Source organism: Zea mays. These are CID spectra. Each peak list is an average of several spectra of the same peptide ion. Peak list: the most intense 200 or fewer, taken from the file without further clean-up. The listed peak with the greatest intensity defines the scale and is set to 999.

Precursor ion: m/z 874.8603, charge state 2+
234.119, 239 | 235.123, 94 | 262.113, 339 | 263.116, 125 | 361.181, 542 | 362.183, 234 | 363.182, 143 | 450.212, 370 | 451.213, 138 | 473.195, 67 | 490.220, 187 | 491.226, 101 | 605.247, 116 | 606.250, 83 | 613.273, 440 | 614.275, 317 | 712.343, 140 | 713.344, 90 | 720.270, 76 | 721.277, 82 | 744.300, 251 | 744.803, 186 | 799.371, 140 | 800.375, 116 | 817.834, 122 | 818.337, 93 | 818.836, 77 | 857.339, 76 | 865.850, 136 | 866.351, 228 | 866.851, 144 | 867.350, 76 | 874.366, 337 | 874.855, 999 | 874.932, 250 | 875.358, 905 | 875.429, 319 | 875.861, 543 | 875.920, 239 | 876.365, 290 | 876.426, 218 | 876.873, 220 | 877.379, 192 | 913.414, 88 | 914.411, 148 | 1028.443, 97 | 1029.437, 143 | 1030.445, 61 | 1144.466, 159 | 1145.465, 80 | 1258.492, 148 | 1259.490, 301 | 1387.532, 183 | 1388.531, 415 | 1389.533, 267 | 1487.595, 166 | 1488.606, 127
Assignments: 450.212 (y4+), 613.273 (y5+ +Y), 712.343 (y6+ +V), 799.371 (y7+ +S), 914.411 (y8+ +N[Deamidated]), 1029.437 (y9+ +D), 1144.466 (y10+ +D), 1259.490 (y11+ +D), 1388.531 (y12+ +E), 1487.595 (y13+ +V), 744.300 (y13++), 817.834 (y14++ +F), 262.113 (b2+ +NF), 361.181 (b3+ +V), 490.220 (b4+ +E), 605.247 (b5+ +D), 720.270 (b6+ +D), 473.195 (b4-NH3+), 234.119 (a2+), 865.850 (parent-H2O++), 866.351 (parent-NH3++), 874.855 (parent++), 235.123 (a2+ isotope), 263.116 (b2+ isotope), 362.183 (b3+ isotope), 451.213 (y4+ isotope), 491.226 (b4+ isotope), 606.250 (b5+ isotope), 614.275 (y5+ isotope), 713.344 (y6+ isotope), 744.803 (y13++ isotope), 800.375 (y7+ isotope), 818.337 (y14++ isotope), 818.836 (y14++ 2nd isotope), 866.851 (parent-NH3++ isotope), 867.350 (parent-NH3++ 2nd isotope), 875.358 (parent++ isotope), 875.861 (parent++ 2nd isotope), 876.365 (parent++ 3rd isotope), 1030.445 (y9+ isotope), 1145.465 (y10+ isotope), 1389.533 (y12+ isotope), 1488.606 (y13+ isotope)
Best hit: NFVEDDDN[Deamidated]SVYSSEK
Certainty: 0.99
Molecular formula: C73H105N17O33
Cleavages seen: 11 of 14